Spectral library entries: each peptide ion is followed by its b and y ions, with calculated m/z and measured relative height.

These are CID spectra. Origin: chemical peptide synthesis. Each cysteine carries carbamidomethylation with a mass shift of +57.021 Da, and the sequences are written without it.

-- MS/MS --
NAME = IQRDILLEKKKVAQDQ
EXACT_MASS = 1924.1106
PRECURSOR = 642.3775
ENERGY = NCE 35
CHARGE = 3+
ProductMz | Intensity | ion
---: | ---: | ---:
242.150 | 5 | b2+
257.143 | 10 | b4++
262.103 | 41 | y2+
313.685 | 3 | b5++
370.227 | 17 | b6++
390.162 | 18 | y3+
398.251 | 16 | b3+
408.732 | 8 | y7++
426.769 | 18 | b7++
461.199 | 43 | y4+
472.780 | 111 | y8++
491.290 | 5 | b8++
513.278 | 109 | b4+
537.301 | 27 | y9++
555.338 | 209 | b9++
560.267 | 57 | y5+
593.843 | 1000 | y10++
619.385 | 144 | b10++
626.362 | 96 | b5+
650.385 | 5 | y11++
683.432 | 95 | b11++
688.362 | 89 | y6+
706.927 | 104 | y12++
732.967 | 140 | b12++
739.446 | 99 | b6+
764.441 | 25 | y13++
768.485 | 184 | b13++
816.457 | 96 | y7+
832.515 | 256 | b14++
842.491 | 17 | y14++
852.530 | 85 | b7+
890.028 | 484 | b15++
906.521 | 1 | y15++
944.552 | 30 | y8+
981.573 | 207 | b8+
1073.595 | 22 | y9+
1109.668 | 46 | b9+
1186.679 | 3 | y10+
1237.763 | 2 | b10+
1365.858 | 1 | b11+

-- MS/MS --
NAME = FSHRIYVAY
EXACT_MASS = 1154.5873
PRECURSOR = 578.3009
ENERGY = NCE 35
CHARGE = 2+
ProductMz | Intensity | ion
---: | ---: | ---:
182.081 | 56 | y1+
235.108 | 17 | b2+
253.118 | 96 | y2+
264.638 | 2 | b4++
321.180 | 6 | b5++
352.187 | 26 | y3+
372.167 | 11 | b3+
392.721 | 1 | y6++
402.711 | 69 | b6++
452.245 | 373 | b7++
461.251 | 219 | y7++
487.764 | 1000 | b8++
504.767 | 27 | y8++
515.250 | 20 | y4+
528.268 | 32 | b4+
628.334 | 7 | y5+
641.352 | 63 | b5+
784.435 | 34 | y6+
804.415 | 109 | b6+
903.484 | 214 | b7+
921.494 | 21 | y7+
974.521 | 78 | b8+
1008.526 | 2 | y8+

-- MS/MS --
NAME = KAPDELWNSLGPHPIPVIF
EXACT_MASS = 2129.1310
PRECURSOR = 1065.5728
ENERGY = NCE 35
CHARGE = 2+
ProductMz | Intensity | ion
---: | ---: | ---:
378.239 | 3 | y3+
412.219 | 50 | b4+
475.292 | 224 | y4+
521.254 | 12 | b9++
541.262 | 22 | b5+
545.326 | 2 | y10++
588.376 | 9 | y5+
606.306 | 6 | b11++
645.864 | 1 | y12++
654.346 | 50 | b6+
685.428 | 105 | y6+
723.362 | 64 | b13++
771.889 | 58 | b14++
795.446 | 9 | y14++
822.487 | 75 | y7+
828.431 | 549 | b15++
840.425 | 97 | b7+
876.957 | 16 | b16++
917.480 | 62 | y16++
919.540 | 155 | y8+
926.491 | 579 | b17++
954.468 | 60 | b8+
966.007 | 332 | y17++
976.561 | 345 | y9+
983.033 | 1000 | b18++
1001.525 | 118 | y18++
1041.500 | 38 | b9+
1089.646 | 80 | y10+
1154.584 | 209 | b10+
1176.678 | 178 | y11+
1211.605 | 80 | b11+
1290.720 | 178 | y12+
1308.658 | 13 | b12+
1445.717 | 260 | b13+
1476.800 | 141 | y13+
1542.770 | 7 | b14+
1589.884 | 56 | y14+
1655.854 | 328 | b15+
1718.927 | 72 | y15+
1833.953 | 4 | y16+
1851.975 | 2 | b17+
1931.006 | 20 | y17+

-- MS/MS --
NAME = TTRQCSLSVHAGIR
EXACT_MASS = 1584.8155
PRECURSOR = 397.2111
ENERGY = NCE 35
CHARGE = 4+
ProductMz | Intensity | ion
---: | ---: | ---:
173.116 | 11 | y3++
175.119 | 49 | y1+
180.106 | 6 | b3++
185.112 | 18 | y5+++
203.103 | 54 | b2+
208.634 | 8 | y4++
218.134 | 2 | y6+++
244.135 | 40 | b4++
247.145 | 9 | y7+++
277.164 | 83 | y5++
284.840 | 16 | y8+++
288.203 | 17 | y2+
324.150 | 69 | b5++
326.698 | 44 | y6++
345.224 | 58 | y3+
359.204 | 56 | b3+
367.194 | 94 | y10+++
367.666 | 94 | b6++
370.214 | 608 | y7++
390.861 | 160 | b10+++
409.880 | 31 | y11+++
414.540 | 14 | b11+++
416.262 | 105 | y4+
424.208 | 26 | b7++
426.756 | 255 | y8++
433.547 | 4 | b12+++
461.914 | 1000 | y12+++
467.724 | 12 | b8++
470.272 | 226 | y9++
471.242 | 120 | b13+++
487.262 | 38 | b4+
495.597 | 773 | y13+++
517.258 | 26 | b9++
550.287 | 74 | y10++
553.320 | 35 | y5+
585.788 | 5 | b10++
614.317 | 18 | y11++
621.306 | 3 | b11++
647.293 | 11 | b5+
652.389 | 9 | y6+
692.367 | 2 | y12++
706.359 | 1 | b13++
734.325 | 7 | b6+
739.421 | 9 | y7+
742.891 | 1 | y13++
847.409 | 1 | b7+
852.505 | 2 | y8+
934.441 | 1 | b8+

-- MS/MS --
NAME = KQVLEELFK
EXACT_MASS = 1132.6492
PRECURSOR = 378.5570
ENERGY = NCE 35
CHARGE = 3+
ProductMz | Intensity | ion
---: | ---: | ---:
129.084 | 102 | b2++
147.113 | 165 | y1+
204.136 | 110 | y3++
235.160 | 392 | b4++
257.161 | 68 | b2+
268.658 | 207 | y4++
294.181 | 404 | y2+
299.682 | 953 | b5++
333.179 | 279 | y5++
356.229 | 925 | b3+
364.203 | 405 | b6++
389.721 | 125 | y6++
407.265 | 692 | y3+
420.745 | 262 | b7++
439.255 | 76 | y7++
469.313 | 651 | b4+
494.279 | 113 | b8++
503.284 | 74 | y8++
536.308 | 1000 | y4+
598.356 | 259 | b5+
665.350 | 540 | y5+
727.398 | 118 | b6+
778.435 | 10 | y6+
840.483 | 7 | b7+

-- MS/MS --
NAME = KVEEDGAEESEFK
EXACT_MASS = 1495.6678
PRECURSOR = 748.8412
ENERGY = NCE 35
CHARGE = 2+
ProductMz | Intensity | ion
---: | ---: | ---:
228.171 | 37 | b2+
294.181 | 354 | y2+
357.213 | 93 | b3+
420.193 | 5 | y7++
423.224 | 51 | y3+
448.703 | 2 | y8++
486.256 | 89 | b4+
494.217 | 10 | b9++
510.256 | 335 | y4+
537.733 | 22 | b10++
601.283 | 616 | b5+
602.254 | 120 | b11++
635.260 | 8 | y11++
639.298 | 278 | y5+
658.304 | 45 | b6+
675.788 | 12 | b12++
684.794 | 55 | y12++
729.341 | 118 | b7+
768.341 | 180 | y6+
839.378 | 103 | y7+
858.384 | 220 | b8+
896.400 | 1000 | y8+
987.427 | 293 | b9+
1011.427 | 491 | y9+
1074.459 | 85 | b10+
1140.469 | 421 | y10+
1203.501 | 692 | b11+
1269.512 | 996 | y11+
1350.570 | 222 | b12+
1368.580 | 644 | y12+

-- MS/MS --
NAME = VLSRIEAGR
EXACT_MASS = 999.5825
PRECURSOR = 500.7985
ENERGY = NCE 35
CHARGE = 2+
ProductMz | Intensity | ion
---: | ---: | ---:
175.119 | 223 | y1+
213.160 | 117 | b2+
232.140 | 31 | y2+
273.156 | 23 | y5++
285.192 | 16 | b5++
300.192 | 22 | b3+
303.178 | 909 | y3+
349.713 | 7 | b6++
351.206 | 49 | y6++
385.232 | 63 | b7++
394.722 | 150 | y7++
432.220 | 213 | y4+
451.264 | 87 | y8++
456.293 | 231 | b4+
545.304 | 419 | y5+
569.377 | 82 | b5+
698.420 | 1000 | b6+
701.405 | 11 | y6+
769.457 | 141 | b7+
788.437 | 34 | y7+
826.478 | 345 | b8+
901.521 | 10 | y8+

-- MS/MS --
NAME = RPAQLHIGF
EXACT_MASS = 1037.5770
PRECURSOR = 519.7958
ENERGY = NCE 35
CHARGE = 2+
ProductMz | Intensity | ion
---: | ---: | ---:
166.086 | 36 | y1+
223.108 | 46 | y2+
227.132 | 1 | b4++
237.129 | 1 | y4++
254.161 | 21 | b2+
283.674 | 2 | b5++
325.198 | 7 | b3+
336.192 | 93 | y3+
352.204 | 1000 | b6++
393.219 | 1 | y7++
408.746 | 475 | b7++
437.256 | 477 | b8++
441.745 | 2 | y8++
453.257 | 53 | b4+
473.251 | 62 | y4+
566.341 | 173 | b5+
586.335 | 22 | y5+
703.400 | 503 | b6+
714.393 | 5 | y6+
785.430 | 14 | y7+
816.484 | 17 | b7+
873.505 | 8 | b8+
882.483 | 18 | y8+

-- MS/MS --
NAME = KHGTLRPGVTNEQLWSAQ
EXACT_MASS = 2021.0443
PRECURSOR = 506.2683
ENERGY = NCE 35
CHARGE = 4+
ProductMz | Intensity | ion
---: | ---: | ---:
147.076 | 62 | y1+
162.095 | 1 | b3++
179.776 | 2 | b5+++
218.114 | 29 | y2+
231.810 | 3 | b6+++
264.161 | 5 | b7+++
266.161 | 7 | b2+
269.161 | 11 | b5++
283.168 | 5 | b8+++
305.146 | 51 | y3+
316.191 | 5 | b9+++
323.183 | 3 | b3+
347.211 | 26 | b6++
424.230 | 24 | b4+
424.248 | 24 | b8++
430.902 | 159 | b12+++
473.783 | 1000 | b9++
491.225 | 555 | y4+
511.283 | 55 | b14+++
524.307 | 64 | b10++
537.314 | 9 | b5+
573.309 | 126 | b15+++
581.328 | 258 | b11++
604.309 | 334 | y5+
625.999 | 242 | b17+++
631.990 | 86 | y17+++
645.849 | 192 | b12++
693.415 | 53 | b6+
709.879 | 738 | b13++
732.367 | 59 | y6+
743.376 | 6 | y13++
766.421 | 193 | b14++
790.468 | 2 | b7+
847.490 | 7 | b8+
850.442 | 13 | y15++
859.460 | 27 | b15++
861.410 | 3 | y7+
902.976 | 14 | b16++
938.495 | 1 | b17++
947.482 | 1 | y17++
1232.591 | 1 | y11+

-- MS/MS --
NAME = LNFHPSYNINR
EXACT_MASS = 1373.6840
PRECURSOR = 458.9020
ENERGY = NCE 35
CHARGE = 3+
ProductMz | Intensity | ion
---: | ---: | ---:
175.119 | 11 | y1+
201.627 | 10 | y3++
228.134 | 152 | b2+
258.648 | 28 | y4++
289.162 | 123 | y2+
340.180 | 27 | y5++
348.677 | 38 | b6++
375.203 | 14 | b3+
383.696 | 7 | y6++
402.246 | 127 | y3+
430.208 | 46 | b7++
432.222 | 257 | y7++
487.230 | 58 | b8++
500.752 | 59 | y8++
512.262 | 97 | b4+
516.289 | 108 | y4+
543.772 | 21 | b9++
574.286 | 709 | y9++
600.793 | 13 | b10++
609.314 | 25 | b5+
631.307 | 1000 | y10++
679.352 | 48 | y5+
696.346 | 13 | b6+
766.384 | 4 | y6+
859.410 | 18 | b7+
863.437 | 125 | y7+
973.453 | 16 | b8+
1000.496 | 1 | y8+
1086.537 | 1 | b9+

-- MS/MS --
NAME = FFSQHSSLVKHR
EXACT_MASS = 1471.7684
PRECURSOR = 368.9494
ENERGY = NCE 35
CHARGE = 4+
ProductMz | Intensity | ion
---: | ---: | ---:
156.593 | 30 | y2++
175.119 | 46 | y1+
180.452 | 1 | y4+++
218.147 | 4 | y5+++
220.640 | 17 | y3++
247.157 | 4 | y6+++
270.174 | 12 | y4++
276.168 | 14 | y7+++
295.144 | 104 | b2+
312.178 | 84 | y2+
321.854 | 26 | y8+++
324.150 | 44 | b5++
326.716 | 17 | y5++
370.232 | 4 | y6++
382.176 | 23 | b3+
387.873 | 178 | b10+++
393.551 | 1000 | y10+++
411.182 | 22 | b7++
413.748 | 97 | y7++
433.560 | 28 | b11+++
440.273 | 33 | y3+
442.574 | 756 | y11+++
467.725 | 24 | b8++
482.278 | 119 | y8++
510.235 | 7 | b4+
517.259 | 32 | b9++
539.341 | 7 | y4+
546.307 | 17 | y9++
581.306 | 7 | b10++
647.294 | 5 | b5+
652.425 | 4 | y5+
663.357 | 4 | y11++
739.457 | 3 | y6+
821.358 | 1 | b7+
1033.510 | 1 | b9+